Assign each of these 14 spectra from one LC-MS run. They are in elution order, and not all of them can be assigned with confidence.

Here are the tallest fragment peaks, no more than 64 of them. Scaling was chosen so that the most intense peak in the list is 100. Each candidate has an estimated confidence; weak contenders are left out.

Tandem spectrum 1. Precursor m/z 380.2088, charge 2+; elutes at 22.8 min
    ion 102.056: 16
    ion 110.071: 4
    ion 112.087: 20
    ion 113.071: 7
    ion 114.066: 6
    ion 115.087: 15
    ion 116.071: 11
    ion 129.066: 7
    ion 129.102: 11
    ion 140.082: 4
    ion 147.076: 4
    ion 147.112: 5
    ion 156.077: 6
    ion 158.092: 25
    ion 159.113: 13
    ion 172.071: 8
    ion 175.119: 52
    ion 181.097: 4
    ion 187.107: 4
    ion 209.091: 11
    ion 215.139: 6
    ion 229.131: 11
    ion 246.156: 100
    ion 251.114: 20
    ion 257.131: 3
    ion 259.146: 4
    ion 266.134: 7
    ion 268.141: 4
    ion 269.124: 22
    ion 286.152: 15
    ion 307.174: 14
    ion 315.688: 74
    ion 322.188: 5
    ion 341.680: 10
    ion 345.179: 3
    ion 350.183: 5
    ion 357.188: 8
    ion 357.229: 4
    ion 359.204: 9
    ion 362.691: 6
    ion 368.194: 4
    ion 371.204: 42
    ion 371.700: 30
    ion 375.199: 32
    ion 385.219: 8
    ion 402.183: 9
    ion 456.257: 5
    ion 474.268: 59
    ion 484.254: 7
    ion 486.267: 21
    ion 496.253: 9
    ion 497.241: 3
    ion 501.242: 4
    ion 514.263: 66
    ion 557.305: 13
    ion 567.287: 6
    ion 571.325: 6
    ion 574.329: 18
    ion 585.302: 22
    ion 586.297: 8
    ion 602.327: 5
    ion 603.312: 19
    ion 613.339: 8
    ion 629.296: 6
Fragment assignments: imm E 102.056, imm R-NH3 112.087, a2 158.092, y1 175.119, y2-NH3 229.131, y2 246.156, y3-H2O 357.188, b4-NH3 368.194, precursor-H2O++ 371.204, precursor-NH3++ 371.700, y3 375.199, b4 385.219, a5 486.267, b5-H2O 496.253, b5 514.263, y5-NH3 557.305, b6-H2O 567.287, y5 574.329, b6 585.302
Candidates, best first: {"ANKAEAR": "doubtful, 30%", "none of these": "leaning, 70%"}

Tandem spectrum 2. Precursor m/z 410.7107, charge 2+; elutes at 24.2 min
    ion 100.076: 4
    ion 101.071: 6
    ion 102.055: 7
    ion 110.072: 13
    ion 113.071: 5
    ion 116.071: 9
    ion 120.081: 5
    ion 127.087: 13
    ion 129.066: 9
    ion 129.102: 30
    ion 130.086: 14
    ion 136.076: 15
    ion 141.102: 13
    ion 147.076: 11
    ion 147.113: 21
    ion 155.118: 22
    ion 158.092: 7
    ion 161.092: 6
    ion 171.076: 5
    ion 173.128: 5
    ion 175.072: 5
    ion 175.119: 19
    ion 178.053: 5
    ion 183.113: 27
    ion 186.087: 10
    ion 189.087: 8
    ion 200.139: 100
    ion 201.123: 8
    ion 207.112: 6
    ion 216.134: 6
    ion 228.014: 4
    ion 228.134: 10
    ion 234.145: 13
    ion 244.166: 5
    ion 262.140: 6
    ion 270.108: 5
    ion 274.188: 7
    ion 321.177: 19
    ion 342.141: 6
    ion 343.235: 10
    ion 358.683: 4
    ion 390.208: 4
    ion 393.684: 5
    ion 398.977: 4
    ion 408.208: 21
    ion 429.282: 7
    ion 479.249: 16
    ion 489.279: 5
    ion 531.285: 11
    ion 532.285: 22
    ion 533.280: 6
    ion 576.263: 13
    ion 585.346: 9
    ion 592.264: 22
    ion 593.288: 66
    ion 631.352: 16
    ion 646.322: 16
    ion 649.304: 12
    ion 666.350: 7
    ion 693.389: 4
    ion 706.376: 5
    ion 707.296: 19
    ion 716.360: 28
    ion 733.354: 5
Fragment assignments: y1-H2O 129.102, y1-NH3 130.086, y1 147.113, a2 200.139, y2-H2O 216.134, b2 228.134, y2 234.145, y3 321.177, y4 408.208, y5 479.249, y6-NH3 576.263, y6 593.288, y7 706.376
Candidates, best first: {"NINASSSK": "confident, 99%"}
Chemical formula: C32H57N11O14
Calculated mass: 819.4086 Da
Backbone bonds with an ion: 7 of 7
Stretches of unproven order: none

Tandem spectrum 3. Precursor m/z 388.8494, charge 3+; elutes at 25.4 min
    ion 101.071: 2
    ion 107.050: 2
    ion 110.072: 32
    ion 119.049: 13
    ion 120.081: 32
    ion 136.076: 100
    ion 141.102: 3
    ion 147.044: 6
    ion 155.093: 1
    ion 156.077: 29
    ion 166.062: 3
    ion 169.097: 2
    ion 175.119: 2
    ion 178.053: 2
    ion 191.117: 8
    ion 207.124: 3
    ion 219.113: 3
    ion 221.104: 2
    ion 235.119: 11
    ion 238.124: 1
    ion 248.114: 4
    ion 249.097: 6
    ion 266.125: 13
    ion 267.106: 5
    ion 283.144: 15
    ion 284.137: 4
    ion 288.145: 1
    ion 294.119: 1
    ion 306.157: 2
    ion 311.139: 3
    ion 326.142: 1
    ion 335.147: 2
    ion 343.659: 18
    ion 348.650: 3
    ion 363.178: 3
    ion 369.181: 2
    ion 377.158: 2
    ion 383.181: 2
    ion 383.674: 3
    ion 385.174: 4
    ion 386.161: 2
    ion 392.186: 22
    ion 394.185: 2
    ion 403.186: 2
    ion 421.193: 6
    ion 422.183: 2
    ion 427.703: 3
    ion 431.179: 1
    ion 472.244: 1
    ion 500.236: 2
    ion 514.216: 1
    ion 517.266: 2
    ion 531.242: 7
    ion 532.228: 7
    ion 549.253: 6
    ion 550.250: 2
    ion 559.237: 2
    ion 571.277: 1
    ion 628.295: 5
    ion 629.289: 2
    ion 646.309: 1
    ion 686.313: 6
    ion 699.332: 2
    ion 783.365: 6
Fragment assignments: none made
Candidates, best first: not identified

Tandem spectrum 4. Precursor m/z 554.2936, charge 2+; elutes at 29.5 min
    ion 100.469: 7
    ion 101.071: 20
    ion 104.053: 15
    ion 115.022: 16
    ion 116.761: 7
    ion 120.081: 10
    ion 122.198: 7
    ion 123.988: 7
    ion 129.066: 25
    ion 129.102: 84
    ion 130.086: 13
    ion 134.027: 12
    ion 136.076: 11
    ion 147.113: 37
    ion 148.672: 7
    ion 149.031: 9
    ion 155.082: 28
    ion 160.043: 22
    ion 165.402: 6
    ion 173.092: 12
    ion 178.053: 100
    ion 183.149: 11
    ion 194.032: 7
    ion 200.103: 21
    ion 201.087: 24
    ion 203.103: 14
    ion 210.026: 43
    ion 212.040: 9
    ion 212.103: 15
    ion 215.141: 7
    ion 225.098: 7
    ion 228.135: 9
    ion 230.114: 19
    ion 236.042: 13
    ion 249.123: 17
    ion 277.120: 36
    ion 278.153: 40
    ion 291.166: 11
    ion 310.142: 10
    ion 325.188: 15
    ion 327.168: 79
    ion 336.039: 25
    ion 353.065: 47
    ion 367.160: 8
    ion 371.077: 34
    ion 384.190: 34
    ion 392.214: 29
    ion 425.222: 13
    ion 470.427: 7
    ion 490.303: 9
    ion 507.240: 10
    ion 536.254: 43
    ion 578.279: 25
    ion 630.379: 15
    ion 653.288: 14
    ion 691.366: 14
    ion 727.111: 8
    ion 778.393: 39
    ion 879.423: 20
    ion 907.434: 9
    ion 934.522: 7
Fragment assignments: none made
Candidates, best first: none found
A peptide near this m/z would explain some peaks: GAAESIADTGSK/2 at m/z 553.77, with b2 129.066, y1 147.113, b3 200.103, y3 291.166, y4 392.214, y5 507.240, y6 578.279, y7 691.366, y8 778.393, y9 907.434

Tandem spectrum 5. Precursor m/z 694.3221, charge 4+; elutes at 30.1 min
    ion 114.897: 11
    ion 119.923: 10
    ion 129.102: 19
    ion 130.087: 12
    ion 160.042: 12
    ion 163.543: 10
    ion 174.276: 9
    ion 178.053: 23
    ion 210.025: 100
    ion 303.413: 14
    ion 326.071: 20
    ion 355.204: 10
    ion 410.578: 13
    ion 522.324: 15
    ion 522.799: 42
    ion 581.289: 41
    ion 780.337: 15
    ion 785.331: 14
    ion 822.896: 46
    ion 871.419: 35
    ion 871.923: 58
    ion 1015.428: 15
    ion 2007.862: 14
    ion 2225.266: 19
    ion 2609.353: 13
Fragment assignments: none made
Candidates, best first: unidentified

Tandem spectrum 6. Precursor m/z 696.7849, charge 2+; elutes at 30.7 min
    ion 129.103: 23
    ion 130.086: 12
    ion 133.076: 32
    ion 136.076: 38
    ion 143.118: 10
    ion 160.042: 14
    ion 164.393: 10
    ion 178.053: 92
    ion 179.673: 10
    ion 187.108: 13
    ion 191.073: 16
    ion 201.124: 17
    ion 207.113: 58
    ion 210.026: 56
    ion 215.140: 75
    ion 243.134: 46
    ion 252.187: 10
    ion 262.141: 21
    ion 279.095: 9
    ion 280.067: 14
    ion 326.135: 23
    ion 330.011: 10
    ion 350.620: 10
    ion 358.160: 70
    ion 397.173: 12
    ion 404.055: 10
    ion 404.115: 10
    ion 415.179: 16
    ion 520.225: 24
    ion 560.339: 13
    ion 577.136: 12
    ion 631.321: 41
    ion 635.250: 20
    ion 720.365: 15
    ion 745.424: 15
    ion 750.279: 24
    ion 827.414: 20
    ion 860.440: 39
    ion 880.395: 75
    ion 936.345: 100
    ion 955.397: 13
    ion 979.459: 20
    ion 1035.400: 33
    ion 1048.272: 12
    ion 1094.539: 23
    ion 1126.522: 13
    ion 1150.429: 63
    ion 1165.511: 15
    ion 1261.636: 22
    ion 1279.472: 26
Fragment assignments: y1-H2O 129.103, y1-NH3 130.086, a2 215.140, b2 243.134, y2 262.141, b3 358.160, y4 520.225, y5 635.250, y6 750.279, y8 936.345, y9 1035.400, y10 1150.429, y11 1279.472
Candidates, best first: {"IEDVGEDDEEDK": "fairly confident, 95%"}
Chemical formula: C55H85N13O29
Calculated mass: 1391.5576 Da
Backbone bonds with an ion: 8 of 11
Stretches of unproven order: G5-E6, D11-K12

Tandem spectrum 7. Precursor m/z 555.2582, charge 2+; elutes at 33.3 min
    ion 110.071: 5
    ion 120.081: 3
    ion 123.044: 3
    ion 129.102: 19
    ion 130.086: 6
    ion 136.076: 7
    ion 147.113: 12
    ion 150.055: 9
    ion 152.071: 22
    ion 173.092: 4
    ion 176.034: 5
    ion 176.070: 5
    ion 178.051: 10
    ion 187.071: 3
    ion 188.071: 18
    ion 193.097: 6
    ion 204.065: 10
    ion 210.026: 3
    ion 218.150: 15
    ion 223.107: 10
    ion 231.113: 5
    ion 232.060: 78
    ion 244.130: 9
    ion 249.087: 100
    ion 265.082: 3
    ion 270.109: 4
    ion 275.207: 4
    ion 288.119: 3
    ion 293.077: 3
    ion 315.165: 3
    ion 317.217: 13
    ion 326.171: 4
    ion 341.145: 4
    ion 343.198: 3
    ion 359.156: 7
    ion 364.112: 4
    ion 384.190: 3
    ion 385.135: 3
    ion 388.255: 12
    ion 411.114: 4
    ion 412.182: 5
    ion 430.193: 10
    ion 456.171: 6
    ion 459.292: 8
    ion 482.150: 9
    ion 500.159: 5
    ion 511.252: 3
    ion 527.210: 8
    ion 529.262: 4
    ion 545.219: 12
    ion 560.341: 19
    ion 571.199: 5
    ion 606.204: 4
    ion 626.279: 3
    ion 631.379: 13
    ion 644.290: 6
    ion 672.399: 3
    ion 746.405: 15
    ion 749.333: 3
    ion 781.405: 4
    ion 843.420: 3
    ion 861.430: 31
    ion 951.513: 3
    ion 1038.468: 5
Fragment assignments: none made
Candidates, best first: no peptide assigned

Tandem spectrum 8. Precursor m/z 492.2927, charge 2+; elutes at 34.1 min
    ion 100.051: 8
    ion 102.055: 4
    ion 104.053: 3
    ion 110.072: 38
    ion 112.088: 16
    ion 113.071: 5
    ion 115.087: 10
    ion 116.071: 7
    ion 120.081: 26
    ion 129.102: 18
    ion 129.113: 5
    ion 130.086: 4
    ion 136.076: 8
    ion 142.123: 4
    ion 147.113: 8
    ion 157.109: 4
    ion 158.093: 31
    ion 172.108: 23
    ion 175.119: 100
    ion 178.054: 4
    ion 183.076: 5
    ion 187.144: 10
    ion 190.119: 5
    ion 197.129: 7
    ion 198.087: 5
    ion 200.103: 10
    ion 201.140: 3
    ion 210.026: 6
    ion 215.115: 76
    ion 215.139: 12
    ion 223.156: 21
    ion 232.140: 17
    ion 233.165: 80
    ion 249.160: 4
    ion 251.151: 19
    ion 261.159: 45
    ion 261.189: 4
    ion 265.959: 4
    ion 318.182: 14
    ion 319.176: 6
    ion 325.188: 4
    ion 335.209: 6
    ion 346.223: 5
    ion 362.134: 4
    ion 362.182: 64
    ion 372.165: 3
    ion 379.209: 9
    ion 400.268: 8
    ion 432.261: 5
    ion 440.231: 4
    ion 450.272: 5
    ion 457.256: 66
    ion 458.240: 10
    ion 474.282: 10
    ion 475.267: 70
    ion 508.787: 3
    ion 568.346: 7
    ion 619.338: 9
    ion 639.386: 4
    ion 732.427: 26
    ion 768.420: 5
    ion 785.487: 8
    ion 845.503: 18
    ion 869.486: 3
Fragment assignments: none made
Candidates, best first: unassigned

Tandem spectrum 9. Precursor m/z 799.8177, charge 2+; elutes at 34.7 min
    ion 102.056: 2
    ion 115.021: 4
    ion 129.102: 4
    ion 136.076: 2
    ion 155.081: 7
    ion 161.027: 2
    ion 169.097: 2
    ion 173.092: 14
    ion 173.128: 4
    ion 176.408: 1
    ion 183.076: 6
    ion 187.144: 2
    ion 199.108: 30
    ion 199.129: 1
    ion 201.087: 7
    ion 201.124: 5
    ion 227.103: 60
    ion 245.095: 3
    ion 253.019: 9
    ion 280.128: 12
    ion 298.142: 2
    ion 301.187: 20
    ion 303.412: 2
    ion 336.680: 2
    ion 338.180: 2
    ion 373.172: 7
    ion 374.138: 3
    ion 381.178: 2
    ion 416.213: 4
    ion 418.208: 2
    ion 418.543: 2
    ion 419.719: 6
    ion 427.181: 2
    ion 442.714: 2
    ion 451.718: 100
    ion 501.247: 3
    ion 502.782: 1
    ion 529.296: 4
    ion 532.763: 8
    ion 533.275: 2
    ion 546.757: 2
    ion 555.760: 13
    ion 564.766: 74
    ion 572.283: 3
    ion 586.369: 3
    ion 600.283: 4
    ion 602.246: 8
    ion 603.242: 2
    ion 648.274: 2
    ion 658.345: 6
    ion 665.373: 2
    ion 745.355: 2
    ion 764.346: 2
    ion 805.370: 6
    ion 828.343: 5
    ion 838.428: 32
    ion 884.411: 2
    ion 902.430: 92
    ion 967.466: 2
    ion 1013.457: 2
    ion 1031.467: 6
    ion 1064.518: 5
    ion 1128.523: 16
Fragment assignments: none made
Candidates, best first: unknown

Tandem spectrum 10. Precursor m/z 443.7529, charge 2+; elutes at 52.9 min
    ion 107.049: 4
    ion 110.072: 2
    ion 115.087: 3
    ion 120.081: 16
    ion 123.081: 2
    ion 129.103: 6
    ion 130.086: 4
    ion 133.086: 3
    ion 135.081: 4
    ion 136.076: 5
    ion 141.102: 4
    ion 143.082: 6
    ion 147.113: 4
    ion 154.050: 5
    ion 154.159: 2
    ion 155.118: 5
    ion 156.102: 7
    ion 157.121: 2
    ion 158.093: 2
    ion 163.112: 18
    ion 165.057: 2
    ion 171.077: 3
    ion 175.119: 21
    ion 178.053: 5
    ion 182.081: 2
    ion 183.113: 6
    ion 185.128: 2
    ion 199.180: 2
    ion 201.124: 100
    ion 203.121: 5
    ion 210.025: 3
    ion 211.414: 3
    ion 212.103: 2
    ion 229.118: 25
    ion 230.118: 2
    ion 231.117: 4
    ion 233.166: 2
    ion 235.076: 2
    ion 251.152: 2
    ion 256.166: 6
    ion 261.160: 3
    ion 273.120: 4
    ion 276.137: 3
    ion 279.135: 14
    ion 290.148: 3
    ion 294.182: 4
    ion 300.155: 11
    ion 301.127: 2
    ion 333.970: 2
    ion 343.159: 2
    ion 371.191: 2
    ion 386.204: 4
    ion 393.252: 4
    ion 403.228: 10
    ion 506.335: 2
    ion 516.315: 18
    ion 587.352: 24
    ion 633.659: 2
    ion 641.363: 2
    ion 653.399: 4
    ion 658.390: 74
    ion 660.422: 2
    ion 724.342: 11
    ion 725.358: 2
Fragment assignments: internal AA-CO 115.087, internal AA 143.082, y1-NH3 158.093, y1 175.119, internal IA 185.128, a2 201.124, b2 229.118, internal IAA 256.166, y2-NH3 273.120, y2 290.148, y5++ 294.182, b3 300.155, b4 371.191, y3-NH3 386.204, y3 403.228, y4 516.315, y5 587.352, y6-NH3 641.363, y6 658.390
Candidates, best first: {"DIAALLDR": "fairly confident, 95%"}
Chemical formula: C38H67N11O13
Calculated mass: 885.4920 Da
Backbone bonds with an ion: 6 of 7
Stretches of unproven order: D1-I2

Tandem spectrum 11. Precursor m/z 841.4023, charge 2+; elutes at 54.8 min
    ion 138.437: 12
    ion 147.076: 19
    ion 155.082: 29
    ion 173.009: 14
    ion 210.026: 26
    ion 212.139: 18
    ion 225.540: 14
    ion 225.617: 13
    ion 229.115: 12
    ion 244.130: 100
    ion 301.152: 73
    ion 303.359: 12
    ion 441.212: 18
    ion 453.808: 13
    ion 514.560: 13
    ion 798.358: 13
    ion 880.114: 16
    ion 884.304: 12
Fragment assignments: none made
Candidates, best first: none found

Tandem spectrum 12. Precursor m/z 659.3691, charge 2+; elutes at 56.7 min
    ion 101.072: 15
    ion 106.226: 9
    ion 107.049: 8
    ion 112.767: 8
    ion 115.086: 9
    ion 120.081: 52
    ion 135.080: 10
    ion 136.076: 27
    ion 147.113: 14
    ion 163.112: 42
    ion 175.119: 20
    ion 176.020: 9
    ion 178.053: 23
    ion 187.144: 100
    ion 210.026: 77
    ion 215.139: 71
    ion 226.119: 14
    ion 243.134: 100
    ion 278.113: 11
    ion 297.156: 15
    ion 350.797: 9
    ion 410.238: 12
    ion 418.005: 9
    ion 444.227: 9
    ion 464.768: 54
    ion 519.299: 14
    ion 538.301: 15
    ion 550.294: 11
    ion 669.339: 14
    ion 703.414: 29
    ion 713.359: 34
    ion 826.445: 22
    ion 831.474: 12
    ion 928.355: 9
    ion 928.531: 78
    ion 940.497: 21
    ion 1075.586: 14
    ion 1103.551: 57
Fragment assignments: imm Q 101.072, imm F 120.081, y1 147.113, a2 215.139, internal PQ 226.119, b2 243.134, internal PQA 297.156, internal PQAI 410.238, internal FPQA 444.227, y8++ 464.768, y4 519.299, y9++ 538.301, internal PQAIQM 669.339, y6 703.414, y7 831.474, y8 928.531, y9 1075.586
Candidates, best first: {"LEFPQAIQMLK": "leaning, 80%", "none of these": "doubtful, 20%"}
Looks chimeric with: TIYNLYIFDR/2 at m/z 659.35, with y1 175.119, y4 550.294, y5 713.359, y6 826.445, y8 1103.551

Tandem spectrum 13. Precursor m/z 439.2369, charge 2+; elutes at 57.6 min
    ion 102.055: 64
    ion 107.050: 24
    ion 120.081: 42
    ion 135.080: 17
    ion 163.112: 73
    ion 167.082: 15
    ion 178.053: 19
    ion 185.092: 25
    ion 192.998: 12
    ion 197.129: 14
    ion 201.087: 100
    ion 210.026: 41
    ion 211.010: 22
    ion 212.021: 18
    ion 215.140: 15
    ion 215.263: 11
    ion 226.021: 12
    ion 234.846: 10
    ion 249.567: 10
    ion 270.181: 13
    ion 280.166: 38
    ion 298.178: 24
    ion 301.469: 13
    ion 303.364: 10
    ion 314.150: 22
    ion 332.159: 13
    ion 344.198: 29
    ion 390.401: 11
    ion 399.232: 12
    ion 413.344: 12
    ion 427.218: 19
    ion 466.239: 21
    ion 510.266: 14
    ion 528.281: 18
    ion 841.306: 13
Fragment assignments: none made
Candidates, best first: no peptide assigned

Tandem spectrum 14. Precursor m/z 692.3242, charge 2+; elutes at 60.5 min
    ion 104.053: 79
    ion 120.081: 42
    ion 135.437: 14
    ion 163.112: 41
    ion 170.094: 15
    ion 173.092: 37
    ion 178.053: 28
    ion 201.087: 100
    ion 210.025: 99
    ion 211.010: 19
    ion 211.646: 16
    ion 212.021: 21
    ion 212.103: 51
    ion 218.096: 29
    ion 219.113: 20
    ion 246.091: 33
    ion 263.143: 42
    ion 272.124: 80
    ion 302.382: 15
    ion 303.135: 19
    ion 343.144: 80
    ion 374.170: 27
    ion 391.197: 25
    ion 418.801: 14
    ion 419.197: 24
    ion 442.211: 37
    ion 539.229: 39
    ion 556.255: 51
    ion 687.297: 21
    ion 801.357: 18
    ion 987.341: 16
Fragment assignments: none made
Candidates, best first: unassigned

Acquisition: The proteins had been digested by trypsin. Mass spectrometer Q Exactive, fragmentation HCD.